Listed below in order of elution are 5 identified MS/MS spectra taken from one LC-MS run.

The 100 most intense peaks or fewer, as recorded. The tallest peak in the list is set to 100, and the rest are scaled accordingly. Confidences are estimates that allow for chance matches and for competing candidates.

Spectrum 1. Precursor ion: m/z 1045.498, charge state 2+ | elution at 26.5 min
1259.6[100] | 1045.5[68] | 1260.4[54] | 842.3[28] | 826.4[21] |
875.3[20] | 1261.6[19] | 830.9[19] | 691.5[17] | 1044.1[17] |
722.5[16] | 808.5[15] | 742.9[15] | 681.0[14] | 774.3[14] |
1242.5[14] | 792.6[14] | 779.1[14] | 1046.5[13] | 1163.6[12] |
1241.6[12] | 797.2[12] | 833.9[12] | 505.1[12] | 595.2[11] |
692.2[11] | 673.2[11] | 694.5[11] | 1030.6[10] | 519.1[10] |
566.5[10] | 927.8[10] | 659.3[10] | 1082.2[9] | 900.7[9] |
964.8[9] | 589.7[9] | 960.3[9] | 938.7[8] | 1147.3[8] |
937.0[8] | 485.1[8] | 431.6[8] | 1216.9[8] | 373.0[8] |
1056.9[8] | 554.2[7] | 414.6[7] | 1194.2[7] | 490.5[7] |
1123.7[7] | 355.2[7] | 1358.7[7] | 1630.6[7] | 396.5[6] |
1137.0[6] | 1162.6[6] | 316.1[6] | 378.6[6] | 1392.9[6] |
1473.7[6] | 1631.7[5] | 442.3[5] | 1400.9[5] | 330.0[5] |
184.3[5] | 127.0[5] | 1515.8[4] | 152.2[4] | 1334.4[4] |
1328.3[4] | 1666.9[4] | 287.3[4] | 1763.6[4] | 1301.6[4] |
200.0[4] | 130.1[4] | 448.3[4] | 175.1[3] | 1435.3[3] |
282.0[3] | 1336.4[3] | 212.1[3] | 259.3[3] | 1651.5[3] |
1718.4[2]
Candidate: GSNNSGTNVPSSTLGQVSNNR
Certainty: firm
Share of listed intensity explained: 27%
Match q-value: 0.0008
Explained peaks:
1259.6 y12
1260.4 y12+i
774.3 y7
1242.5 y12-NH3
1241.6 y12-H2O
373.0 b4
355.2 b4-H2O
1358.7 y13
1630.6 y16
1162.6 y11
1473.7 a16
1631.7 y16+i
442.3 b5-H2O
127.0 b2-H2O
175.1 y1

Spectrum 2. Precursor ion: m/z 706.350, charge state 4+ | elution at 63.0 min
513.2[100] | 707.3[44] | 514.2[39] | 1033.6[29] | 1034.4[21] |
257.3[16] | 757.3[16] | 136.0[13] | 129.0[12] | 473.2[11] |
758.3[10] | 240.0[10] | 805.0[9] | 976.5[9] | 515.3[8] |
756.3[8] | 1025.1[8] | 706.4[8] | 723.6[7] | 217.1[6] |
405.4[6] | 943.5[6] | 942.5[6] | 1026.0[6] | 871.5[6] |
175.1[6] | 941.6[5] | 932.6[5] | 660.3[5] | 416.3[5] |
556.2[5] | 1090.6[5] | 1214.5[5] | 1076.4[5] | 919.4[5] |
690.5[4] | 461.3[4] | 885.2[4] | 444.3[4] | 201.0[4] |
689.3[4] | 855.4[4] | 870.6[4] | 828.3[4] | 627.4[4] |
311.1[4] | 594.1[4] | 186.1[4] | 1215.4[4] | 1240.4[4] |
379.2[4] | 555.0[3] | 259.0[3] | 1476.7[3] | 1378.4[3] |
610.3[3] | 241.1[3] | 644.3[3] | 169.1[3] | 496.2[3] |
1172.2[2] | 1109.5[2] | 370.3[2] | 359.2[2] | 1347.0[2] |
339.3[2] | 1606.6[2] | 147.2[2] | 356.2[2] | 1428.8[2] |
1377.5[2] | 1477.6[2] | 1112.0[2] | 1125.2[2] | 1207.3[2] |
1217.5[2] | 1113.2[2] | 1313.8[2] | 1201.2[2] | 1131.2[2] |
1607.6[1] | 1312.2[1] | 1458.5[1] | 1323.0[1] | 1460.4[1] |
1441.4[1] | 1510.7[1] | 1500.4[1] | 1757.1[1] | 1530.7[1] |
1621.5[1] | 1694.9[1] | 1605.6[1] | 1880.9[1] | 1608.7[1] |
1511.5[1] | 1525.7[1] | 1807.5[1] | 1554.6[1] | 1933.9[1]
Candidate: GKQNQAEAEEEYVEKFANPFPAAVR
Certainty: firm
Share of listed intensity explained: 51%
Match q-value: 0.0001
Explained peaks:
513.2 y5
514.2 y5+i
1033.6 b18^2
257.3 y5^2
757.3 y7
136.0 imm(Y)
758.3 y7+i
805.0 y14^2
976.5 b17^2
756.3 b7
942.5 y9
871.5 y8
175.1 y1
660.3 y6
416.3 y4
556.2 b5
1214.5 b11
627.4 b6
186.1 b2
1215.4 b11+i
1476.7 b13
610.3 b6-NH3
169.1 b2-NH3
496.2 y5-NH3
1377.5 b12
1477.6 b13+i
1605.6 b14
1608.7 y14

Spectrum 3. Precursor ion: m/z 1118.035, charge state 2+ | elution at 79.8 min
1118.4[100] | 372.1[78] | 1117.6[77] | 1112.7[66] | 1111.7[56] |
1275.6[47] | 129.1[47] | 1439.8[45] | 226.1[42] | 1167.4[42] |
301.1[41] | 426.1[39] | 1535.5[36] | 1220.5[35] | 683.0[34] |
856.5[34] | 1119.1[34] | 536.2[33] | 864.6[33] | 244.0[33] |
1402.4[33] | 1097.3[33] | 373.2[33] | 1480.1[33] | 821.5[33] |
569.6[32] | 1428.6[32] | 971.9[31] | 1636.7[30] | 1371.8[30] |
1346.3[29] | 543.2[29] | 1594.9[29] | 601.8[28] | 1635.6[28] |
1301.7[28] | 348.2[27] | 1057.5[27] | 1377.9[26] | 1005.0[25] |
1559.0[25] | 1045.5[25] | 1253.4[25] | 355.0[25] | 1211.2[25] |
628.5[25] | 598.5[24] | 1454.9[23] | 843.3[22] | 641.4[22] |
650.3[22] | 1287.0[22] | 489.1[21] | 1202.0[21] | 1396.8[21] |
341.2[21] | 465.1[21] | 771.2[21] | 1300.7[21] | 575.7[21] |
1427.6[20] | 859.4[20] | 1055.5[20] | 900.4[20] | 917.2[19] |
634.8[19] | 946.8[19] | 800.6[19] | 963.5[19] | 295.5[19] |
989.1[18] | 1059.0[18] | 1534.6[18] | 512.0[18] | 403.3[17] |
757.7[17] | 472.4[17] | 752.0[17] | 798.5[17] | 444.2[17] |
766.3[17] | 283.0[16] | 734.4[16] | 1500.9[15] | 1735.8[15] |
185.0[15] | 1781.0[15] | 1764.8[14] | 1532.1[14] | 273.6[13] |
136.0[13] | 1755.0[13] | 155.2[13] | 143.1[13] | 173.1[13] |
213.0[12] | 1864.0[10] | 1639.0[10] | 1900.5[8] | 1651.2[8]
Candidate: ATQAVETGEQYEMFNIYIK
Certainty: good
Share of listed intensity explained: 18%
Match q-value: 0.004
Species: Xenopus laevis
Explained peaks:
372.1 b4
129.1 y1-H2O
301.1 b3
1220.5 y9
536.2 y4
1636.7 y13+i
1635.6 y13
1057.5 y8
355.0 b4-NH3
650.3 y5
859.4 a9
1534.6 y12
283.0 b3-H2O
1764.8 y14
136.0 imm(Y)
155.2 b2-H2O
173.1 b2
1864.0 y15

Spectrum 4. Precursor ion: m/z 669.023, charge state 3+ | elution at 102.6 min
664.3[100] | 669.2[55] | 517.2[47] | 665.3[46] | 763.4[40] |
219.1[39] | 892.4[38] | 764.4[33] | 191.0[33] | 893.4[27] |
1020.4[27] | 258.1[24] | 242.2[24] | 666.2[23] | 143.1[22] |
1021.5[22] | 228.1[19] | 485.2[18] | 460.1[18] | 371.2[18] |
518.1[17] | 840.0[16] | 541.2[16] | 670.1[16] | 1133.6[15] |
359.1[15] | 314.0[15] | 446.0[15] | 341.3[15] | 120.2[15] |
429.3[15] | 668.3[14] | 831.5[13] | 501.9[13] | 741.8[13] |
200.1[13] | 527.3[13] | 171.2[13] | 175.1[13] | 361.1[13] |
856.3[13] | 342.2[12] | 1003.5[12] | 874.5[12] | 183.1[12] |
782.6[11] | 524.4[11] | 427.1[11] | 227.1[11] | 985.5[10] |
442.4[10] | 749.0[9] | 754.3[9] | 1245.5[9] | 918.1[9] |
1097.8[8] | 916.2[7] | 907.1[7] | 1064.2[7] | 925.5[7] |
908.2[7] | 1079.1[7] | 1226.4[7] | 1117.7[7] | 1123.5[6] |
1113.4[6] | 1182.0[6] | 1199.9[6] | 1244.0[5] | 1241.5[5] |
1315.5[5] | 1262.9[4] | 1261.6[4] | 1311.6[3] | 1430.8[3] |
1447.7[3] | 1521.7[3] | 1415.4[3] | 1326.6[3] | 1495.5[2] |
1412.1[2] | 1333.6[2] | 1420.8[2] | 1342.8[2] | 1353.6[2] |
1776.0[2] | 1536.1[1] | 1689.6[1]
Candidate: SMININAQLQEVFGTAIR
Certainty: firm
Share of listed intensity explained: 49%
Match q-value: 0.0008
Explained peaks:
664.3 y6
517.2 y5
665.3 y6+i
763.4 y7
219.1 b2
892.4 y8
191.0 a2
893.4 y8+i
1020.4 y9
1021.5 y9+i
460.1 y4
518.1 y5+i
541.2 b5-H2O
1133.6 y10
359.1 y3
446.0 b4
341.3 y3-H2O
501.9 y9-H2O^2
175.1 y1
1003.5 y9-NH3
874.5 y8-H2O
985.5 b9
916.2 b17^2
907.1 b17-H2O^2
1113.4 b10
1261.6 y11

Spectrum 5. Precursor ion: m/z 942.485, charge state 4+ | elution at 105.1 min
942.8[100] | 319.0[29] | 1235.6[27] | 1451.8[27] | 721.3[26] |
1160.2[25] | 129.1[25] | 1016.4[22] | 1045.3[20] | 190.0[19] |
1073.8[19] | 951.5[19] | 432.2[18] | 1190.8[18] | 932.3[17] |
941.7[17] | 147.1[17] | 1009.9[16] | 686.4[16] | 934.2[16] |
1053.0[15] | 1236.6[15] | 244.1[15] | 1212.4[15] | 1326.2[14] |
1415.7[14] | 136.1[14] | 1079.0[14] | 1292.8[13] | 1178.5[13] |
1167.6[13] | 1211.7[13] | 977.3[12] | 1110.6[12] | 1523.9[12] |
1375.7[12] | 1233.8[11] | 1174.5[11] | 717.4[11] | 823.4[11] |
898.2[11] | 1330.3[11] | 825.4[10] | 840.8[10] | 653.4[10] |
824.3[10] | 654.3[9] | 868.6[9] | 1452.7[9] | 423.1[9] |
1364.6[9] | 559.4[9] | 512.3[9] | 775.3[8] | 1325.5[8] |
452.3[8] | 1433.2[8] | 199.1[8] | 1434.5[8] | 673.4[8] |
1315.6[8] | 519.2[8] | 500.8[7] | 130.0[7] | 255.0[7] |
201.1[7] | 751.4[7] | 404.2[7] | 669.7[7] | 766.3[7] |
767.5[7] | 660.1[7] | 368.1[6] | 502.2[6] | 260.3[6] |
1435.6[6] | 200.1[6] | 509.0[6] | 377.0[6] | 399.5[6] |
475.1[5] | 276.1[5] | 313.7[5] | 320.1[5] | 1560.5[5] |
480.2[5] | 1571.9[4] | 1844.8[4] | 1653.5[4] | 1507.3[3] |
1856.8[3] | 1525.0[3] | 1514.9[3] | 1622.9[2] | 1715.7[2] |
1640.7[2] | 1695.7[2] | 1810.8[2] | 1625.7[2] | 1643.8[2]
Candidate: VVSGHLQPSLVDLCTEAAERLDDKNVSDLWVMVK
Certainty: firm
Share of listed intensity explained: 25%
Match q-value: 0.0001
Species: Xenopus laevis
Explained peaks:
721.3 b7
1160.2 y20^2
129.1 y1-H2O
1016.4 y27^3
1045.3 y18^2
1190.8 y10
147.1 y1
1009.9 y17^2
1167.6 b22^2
1211.7 y21^2
977.3 y8
1523.9 y27^2
717.4 y12^2
559.4 b11^2
1325.5 y23^2
452.3 a5
199.1 b2
660.1 y11^2
377.0 y3
480.2 b5
1514.9 y27-H2O^2
1695.7 b31^2
1810.8 b33^2
1643.8 y14-H2O

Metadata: Taxon: Xenopus laevis. Conditions of this sample: material: egg extract; extract: biotinylated H3.3 N-terminal tail peptide pull-down, streptavidin beads. The digest was prepared with trypsin. MS instrument: Orbitrap Fusion | fragmentation: HCD. Fragment m/z values are accurate only to about 0.5.